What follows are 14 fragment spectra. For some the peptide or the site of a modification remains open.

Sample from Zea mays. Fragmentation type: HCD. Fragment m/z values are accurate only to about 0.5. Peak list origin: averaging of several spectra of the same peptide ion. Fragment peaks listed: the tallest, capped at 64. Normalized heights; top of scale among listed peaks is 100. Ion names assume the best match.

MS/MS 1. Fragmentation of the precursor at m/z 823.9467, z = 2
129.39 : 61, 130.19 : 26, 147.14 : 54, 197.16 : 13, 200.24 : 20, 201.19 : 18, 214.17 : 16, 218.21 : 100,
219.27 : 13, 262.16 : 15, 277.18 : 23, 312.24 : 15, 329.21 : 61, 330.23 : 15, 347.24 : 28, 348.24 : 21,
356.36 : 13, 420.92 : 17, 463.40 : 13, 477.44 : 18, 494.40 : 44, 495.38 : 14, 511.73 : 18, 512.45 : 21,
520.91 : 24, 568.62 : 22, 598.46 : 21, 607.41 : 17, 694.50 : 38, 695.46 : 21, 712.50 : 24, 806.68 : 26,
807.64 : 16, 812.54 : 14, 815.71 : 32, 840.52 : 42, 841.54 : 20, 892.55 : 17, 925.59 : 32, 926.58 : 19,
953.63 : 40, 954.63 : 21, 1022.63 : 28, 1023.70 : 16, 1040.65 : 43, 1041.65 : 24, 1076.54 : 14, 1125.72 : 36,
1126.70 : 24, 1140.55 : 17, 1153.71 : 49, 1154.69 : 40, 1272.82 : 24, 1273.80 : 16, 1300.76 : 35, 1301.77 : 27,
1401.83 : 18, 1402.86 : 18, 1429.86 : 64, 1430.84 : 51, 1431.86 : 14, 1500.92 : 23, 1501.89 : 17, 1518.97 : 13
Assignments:
147.14 → y1+
218.21 → y2+
347.24 → y3+
494.40 → y4+
607.41 → y5+
694.50 → y6+
214.17 → b2+
329.21 → b3+
598.46 → b6+
712.50 → b7+
840.52 → b8+
420.92 → b8++
953.63 → b9+
1040.65 → b10+
520.91 → b10++
1153.71 → b11+
1300.76 → b12+
1429.86 → b13+
1500.92 → b14+
200.24 → y2-H2O+
197.16 → b2-NH3+
312.24 → b3-NH3+
1022.63 → b10-H2O+
812.54 → a8+
1272.82 → a12+
1401.83 → a13+
477.44 → b9++ or y4-NH3+
495.38 → y4+ 13C
841.54 → b8+ 13C
954.63 → b9+ 13C
1023.70 → b10-H2O+ 13C
1041.65 → b10+ 13C
1154.69 → b11+ 13C
1430.84 → b13+ 13C
1501.89 → b14+ 13C
Peptide: GRDVGLNQISLFEAK
Confidence: 99%
Calculated mass: 1645.8788 Da; Explained intensity: 64%; Bond coverage: 11 of 14

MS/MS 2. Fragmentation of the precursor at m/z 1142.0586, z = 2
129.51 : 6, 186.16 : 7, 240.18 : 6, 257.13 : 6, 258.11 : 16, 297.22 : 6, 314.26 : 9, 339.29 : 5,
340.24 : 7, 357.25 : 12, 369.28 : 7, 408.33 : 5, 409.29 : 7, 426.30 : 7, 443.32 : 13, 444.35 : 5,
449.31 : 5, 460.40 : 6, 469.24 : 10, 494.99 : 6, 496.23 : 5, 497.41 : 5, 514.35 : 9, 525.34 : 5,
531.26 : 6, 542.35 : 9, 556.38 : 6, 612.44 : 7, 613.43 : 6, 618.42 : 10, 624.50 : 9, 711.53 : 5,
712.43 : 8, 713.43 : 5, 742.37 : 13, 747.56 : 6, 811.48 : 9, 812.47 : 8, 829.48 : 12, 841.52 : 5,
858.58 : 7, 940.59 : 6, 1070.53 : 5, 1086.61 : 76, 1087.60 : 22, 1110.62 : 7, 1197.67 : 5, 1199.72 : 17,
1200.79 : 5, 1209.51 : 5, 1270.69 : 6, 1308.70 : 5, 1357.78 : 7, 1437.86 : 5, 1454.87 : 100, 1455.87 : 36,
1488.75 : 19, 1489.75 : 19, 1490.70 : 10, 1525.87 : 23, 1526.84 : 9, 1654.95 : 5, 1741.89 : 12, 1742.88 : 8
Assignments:
460.40 → y4+
531.26 → y5+
618.42 → y6+
747.56 → y7+
1086.61 → y10+
1199.72 → y11+
1270.69 → y12+
1357.78 → y13+
1454.87 → y14+
1525.87 → y15+
1654.95 → y16+
1741.89 → y17+
186.16 → b2+
314.26 → b3+
443.32 → b4+
542.35 → b5+
829.48 → b8+
1197.67 → b12+
858.58 → y8-NH3+
1437.86 → y14-NH3+
297.22 → b3-NH3+
426.30 → b4-NH3+
525.34 → b5-NH3+
612.44 → b6-NH3+
811.48 → b8-H2O+
514.35 → a5+ or y5-NH3+
444.35 → b4+ 13C
1087.60 → y10+ 13C
1200.79 → y11+ 13C
1455.87 → y14+ 13C
1526.84 → y15+ 13C
1742.88 → y17+ 13C
Peptide: GQQEVSEAPSALPNQESADVVK
Confidence: 99%
Calculated mass: 2282.1026 Da; Explained intensity: 65%; Bond coverage: 15 of 21

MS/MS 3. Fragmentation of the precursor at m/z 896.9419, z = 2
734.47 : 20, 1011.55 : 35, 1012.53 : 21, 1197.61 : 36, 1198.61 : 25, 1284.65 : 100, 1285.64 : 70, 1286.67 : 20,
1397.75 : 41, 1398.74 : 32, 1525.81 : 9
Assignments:
734.47 → y7+
1011.55 → y9+
1197.61 → y10+
1284.65 → y11+
1397.75 → y12+
1525.81 → y13+
1012.53 → y9+ 13C
1198.61 → y10+ 13C
1285.64 → y11+ 13C
1398.74 → y12+ 13C
Peptide: GPLQLSWNYNYGPAGR
Confidence: 45%
Lower-ranked matches: GPLQISWNYNYGPAGR, 45%

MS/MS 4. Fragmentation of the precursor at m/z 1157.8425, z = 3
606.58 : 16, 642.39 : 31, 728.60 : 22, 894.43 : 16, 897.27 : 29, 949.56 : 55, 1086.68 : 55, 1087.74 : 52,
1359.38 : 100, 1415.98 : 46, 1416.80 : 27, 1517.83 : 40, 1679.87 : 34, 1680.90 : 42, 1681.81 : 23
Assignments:
949.56 → y9+
1086.68 → y10+
1359.38 → y24++
1415.98 → y25++
642.39 → b6+
897.27 → y16++ or b16++
Peptide: IAEQLSLGEDDDDDYIYSNQTHSMGGDNQIK
Confidence: 60%

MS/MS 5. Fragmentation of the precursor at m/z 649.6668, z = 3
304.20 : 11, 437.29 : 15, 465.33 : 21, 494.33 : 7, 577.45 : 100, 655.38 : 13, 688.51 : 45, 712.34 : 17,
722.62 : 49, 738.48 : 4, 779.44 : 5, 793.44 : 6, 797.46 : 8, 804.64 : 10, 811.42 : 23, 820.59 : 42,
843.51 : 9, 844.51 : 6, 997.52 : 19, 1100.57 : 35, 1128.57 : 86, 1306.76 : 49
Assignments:
577.45 → y5+
1306.76 → y12+
722.62 → y13++
304.20 → b3+
843.51 → b8+
1128.57 → b11+
688.51 → y6-H2O+
997.52 → b10-H2O+
Peptide: GFVEAHSDDGLLEIFGLK
Confidence: 90%
Calculated mass: 1945.9785 Da; Explained intensity: 63%; Bond coverage: 6 of 17

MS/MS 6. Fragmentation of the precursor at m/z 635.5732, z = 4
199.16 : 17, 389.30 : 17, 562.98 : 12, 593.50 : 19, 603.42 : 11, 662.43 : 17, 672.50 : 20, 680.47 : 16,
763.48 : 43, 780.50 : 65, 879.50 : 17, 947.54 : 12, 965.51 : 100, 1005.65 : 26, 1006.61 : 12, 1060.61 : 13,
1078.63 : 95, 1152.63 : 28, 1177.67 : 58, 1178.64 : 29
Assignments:
389.30 → y3+
763.48 → y7+
965.51 → y9+
1078.63 → y10+
1177.67 → y11+
593.50 → b5+
680.47 → b6+
1005.65 → b9+
1152.63 → b10+
947.54 → y9-H2O+
1060.61 → y10-H2O+
662.43 → b6-H2O+
1006.61 → b9+ 13C
1178.64 → y11+ 13C
Peptide: GHRIESVPEM(ox)PLVISDSAESIEK
Confidence: 90%
Calculated mass: 2538.2636 Da; Explained intensity: 77%; Bond coverage: 9 of 22

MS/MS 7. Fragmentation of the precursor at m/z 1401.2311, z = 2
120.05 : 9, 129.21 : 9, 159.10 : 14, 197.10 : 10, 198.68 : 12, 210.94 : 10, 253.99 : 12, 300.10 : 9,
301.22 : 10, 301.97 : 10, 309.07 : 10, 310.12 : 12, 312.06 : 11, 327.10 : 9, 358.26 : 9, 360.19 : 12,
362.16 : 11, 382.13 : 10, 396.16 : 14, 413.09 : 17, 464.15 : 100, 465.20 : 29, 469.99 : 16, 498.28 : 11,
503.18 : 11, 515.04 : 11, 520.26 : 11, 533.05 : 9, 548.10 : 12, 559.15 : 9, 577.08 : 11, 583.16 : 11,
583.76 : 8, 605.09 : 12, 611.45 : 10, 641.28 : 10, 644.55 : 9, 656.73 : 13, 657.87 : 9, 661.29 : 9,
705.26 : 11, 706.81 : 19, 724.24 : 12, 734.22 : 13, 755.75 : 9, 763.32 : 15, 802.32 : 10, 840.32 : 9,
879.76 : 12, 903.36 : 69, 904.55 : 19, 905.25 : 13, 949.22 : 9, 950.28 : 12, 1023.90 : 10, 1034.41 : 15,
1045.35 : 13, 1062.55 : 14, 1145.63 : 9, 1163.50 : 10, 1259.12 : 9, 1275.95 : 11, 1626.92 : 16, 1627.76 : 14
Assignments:
310.12 → y2+
464.15 → y4+
577.08 → y5+
903.36 → y8+
1626.92 → y15+
362.16 → b3+
548.10 → b4+
734.22 → b5+
949.22 → b8+
1062.55 → b9+
559.15 → y5-H2O+
661.29 → y6-NH3+
520.26 → a4+
763.32 → a6+
1034.41 → a9+ or y20++
159.10 → immonium W
465.20 → y4+ 13C
904.55 → y8+ 13C
1627.76 → y15+ 13C
Peptide: FVDWWGTGILPVDADLLPQTIPGYK
Confidence: 90%
Calculated mass: 2800.4476 Da; Explained intensity: 45%; Bond coverage: 10 of 24

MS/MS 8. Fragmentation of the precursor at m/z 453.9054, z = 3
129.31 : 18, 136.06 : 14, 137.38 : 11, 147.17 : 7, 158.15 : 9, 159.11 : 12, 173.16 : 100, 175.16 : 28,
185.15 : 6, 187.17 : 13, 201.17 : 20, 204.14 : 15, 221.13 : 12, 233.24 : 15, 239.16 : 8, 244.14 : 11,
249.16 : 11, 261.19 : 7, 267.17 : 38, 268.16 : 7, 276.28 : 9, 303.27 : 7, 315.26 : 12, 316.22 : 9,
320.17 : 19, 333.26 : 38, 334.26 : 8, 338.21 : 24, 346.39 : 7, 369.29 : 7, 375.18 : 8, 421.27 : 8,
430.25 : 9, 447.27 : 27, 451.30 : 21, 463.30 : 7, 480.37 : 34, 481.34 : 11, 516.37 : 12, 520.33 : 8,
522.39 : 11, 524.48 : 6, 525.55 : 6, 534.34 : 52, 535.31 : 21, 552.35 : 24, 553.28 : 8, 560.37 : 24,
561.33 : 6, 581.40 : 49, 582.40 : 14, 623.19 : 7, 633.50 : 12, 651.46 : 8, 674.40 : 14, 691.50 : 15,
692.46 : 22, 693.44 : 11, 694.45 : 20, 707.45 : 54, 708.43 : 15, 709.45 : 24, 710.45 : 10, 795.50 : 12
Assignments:
175.16 → y1+
276.28 → y2+
333.26 → y3+
480.37 → y4+
581.40 → y5+
709.45 → y6+
267.17 → b2+
338.21 → b3+
451.30 → b4+
552.35 → b5+
651.46 → b6+
158.15 → y1-NH3+
315.26 → y3-H2O+
463.30 → y4-NH3+
346.39 → y6-H2O++
249.16 → b2-H2O+
320.17 → b3-H2O+
239.16 → a2+
481.34 → y4+ 13C
553.28 → b5+ 13C
582.40 → y5+ 13C
710.45 → y6+ 13C
Peptide: HEALTVQTFGTR
Confidence: 99%
Calculated mass: 1358.6943 Da; Explained intensity: 38%; Bond coverage: 10 of 11

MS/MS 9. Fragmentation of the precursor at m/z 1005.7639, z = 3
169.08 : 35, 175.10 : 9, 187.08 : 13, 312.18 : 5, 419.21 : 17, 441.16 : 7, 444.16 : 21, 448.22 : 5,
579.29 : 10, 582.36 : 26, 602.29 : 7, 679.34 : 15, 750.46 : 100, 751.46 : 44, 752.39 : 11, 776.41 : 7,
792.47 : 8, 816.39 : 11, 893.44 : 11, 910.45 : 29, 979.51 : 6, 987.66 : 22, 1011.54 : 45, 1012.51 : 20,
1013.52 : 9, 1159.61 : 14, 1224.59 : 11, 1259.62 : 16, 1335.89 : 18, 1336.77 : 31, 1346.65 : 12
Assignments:
582.36 → y5+
750.46 → y7+
910.45 → y8+
1011.54 → y9+
1259.62 → y11+
1346.65 → y12+
987.66 → y18++
1335.89 → y24++
792.47 → b7+
893.44 → y8-NH3+
169.08 → b2-NH3+
751.46 → y7+ 13C
1012.51 → y9+ 13C
Peptide: GQC(cam)PDAYSYPKDDATSTFTC(cam)PAGTNYK
Confidence: 90%
Calculated mass: 3014.2699 Da; Explained intensity: 65%; Bond coverage: 9 of 26

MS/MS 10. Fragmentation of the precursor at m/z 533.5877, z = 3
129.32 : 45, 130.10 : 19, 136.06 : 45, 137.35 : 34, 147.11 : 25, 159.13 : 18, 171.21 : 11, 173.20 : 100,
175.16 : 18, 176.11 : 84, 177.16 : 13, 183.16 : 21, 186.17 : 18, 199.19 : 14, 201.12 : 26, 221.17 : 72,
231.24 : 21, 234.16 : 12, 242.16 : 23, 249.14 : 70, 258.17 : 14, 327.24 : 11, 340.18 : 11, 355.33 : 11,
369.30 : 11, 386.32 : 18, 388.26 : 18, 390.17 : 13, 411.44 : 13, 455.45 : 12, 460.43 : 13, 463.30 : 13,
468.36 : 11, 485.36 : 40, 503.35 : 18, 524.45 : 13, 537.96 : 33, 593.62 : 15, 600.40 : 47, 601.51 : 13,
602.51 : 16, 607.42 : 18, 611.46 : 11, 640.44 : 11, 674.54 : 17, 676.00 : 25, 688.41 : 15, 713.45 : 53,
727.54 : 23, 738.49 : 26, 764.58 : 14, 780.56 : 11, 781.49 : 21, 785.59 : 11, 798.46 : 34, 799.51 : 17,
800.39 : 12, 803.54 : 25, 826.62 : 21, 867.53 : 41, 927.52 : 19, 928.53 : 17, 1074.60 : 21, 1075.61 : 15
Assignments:
147.11 → y1+
388.26 → y3+
503.35 → y4+
640.44 → y5+
798.46 → y7+
927.52 → y8+
1074.60 → y9+
537.96 → y9++
602.51 → y10++
676.00 → y11++
249.14 → b2+
258.17 → y2-NH3+
221.17 → a2+
799.51 → y7+ 13C
1075.61 → y9+ 13C
Peptide: FTFEFEASHDIQK
Confidence: 99%
Calculated mass: 1597.7413 Da; Explained intensity: 27%; Bond coverage: 9 of 12

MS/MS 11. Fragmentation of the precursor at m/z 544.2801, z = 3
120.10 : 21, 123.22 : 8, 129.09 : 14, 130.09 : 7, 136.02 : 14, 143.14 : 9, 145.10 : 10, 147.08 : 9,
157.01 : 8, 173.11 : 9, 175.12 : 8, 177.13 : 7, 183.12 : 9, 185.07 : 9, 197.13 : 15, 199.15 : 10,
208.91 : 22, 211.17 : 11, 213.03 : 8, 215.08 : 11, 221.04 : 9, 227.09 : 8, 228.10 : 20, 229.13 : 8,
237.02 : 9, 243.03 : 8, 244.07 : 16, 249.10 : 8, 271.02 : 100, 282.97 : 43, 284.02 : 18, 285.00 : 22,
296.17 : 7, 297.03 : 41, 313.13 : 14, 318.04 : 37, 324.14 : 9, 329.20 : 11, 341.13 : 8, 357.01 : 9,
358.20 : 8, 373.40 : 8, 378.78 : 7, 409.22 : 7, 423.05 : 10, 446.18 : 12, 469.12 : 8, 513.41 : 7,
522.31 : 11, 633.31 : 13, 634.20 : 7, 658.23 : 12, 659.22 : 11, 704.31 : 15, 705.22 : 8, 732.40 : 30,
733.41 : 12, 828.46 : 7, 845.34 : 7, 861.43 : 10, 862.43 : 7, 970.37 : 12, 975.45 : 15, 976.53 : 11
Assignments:
147.08 → y1+
244.07 → y2+
358.20 → y3+
633.31 → y5+
704.31 → y6+
446.18 → b4+
658.23 → b6+
828.46 → b8+
129.09 → y1-H2O+
227.09 → y2-NH3+
341.13 → y3-NH3+
469.12 → y4-NH3+
243.03 → b2-H2O+
120.10 → immonium F
634.20 → y5+ 13C
705.22 → y6+ 13C
Peptide: IM(ox)ANPDVAVAFQNPK
Confidence: 90%
Calculated mass: 1629.8185 Da; Explained intensity: 20%; Bond coverage: 8 of 14

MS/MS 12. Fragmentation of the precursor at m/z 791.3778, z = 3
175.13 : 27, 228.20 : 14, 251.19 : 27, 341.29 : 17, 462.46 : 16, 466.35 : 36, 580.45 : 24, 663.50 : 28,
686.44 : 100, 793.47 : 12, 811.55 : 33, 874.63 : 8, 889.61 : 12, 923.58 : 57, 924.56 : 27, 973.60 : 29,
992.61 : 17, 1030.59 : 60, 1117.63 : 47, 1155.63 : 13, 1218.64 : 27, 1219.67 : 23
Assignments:
175.13 → y1+
466.35 → y4+
686.44 → y6+
973.60 → y9+
1030.59 → y10+
1117.63 → y11+
1218.64 → y12+
251.19 → b2+
580.45 → b5+
341.29 → b6++
923.58 → b8+
462.46 → b8++
793.47 → b7-NH3+
924.56 → b8+ 13C
1219.67 → y12+ 13C
Peptide: HLSELTELC(cam)ATSGSSLGYGFSR
Confidence: 99%
Calculated mass: 2371.1114 Da; Explained intensity: 81%; Bond coverage: 11 of 21

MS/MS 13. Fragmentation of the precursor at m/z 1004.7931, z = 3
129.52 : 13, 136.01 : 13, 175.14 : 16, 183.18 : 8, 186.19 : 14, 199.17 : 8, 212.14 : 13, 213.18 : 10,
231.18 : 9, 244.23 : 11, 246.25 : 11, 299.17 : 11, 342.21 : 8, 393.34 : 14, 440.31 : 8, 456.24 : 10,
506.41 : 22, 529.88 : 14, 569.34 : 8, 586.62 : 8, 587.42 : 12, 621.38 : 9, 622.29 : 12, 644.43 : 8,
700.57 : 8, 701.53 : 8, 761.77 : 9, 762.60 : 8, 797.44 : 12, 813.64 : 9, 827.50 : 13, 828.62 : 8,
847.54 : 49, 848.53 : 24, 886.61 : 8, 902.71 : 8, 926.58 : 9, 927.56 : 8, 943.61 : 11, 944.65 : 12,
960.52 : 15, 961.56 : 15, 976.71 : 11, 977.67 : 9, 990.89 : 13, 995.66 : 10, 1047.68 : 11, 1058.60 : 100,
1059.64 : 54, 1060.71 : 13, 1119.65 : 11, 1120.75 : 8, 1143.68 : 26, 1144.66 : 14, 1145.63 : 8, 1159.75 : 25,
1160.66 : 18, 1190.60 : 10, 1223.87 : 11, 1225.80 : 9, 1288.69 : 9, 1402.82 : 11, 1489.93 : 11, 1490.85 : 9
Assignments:
175.14 → y1+
246.25 → y2+
393.34 → y3+
506.41 → y4+
621.38 → y5+
847.54 → y7+
961.56 → y8+
1058.60 → y9+
529.88 → y9++
1159.75 → y10+
1288.69 → y11+
1402.82 → y12+
976.71 → y17++
587.42 → b5+
797.44 → b7+
960.52 → b8+
1190.60 → b10+
569.34 → b5-H2O+
943.61 → b8-NH3+ or y8-H2O+
848.53 → y7+ 13C
1059.64 → y9+ 13C
1160.66 → y10+ 13C
Peptide: FSHTNPLYTEFN(deam)ASNETPNPEDLFAR
Confidence: 65%
Lower-ranked matches: FSHTNPLYTEFNASN(deam)ETPNPEDLFAR, 35%

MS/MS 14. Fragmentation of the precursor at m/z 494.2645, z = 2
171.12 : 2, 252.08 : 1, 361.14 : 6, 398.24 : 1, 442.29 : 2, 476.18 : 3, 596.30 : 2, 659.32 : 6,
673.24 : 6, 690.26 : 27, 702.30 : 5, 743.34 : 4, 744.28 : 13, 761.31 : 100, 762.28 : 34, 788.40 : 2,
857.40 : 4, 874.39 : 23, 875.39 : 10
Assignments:
690.26 → y6+
761.31 → y7+
874.39 → y8+
673.24 → y6-NH3+
743.34 → y7-H2O+
744.28 → y7-NH3+
857.40 → y8-NH3+
762.28 → y7+ 13C
875.39 → y8+ 13C
Peptide: ILANTDGQR
Confidence: 90%
Calculated mass: 986.5145 Da; Explained intensity: 88%; Bond coverage: 3 of 8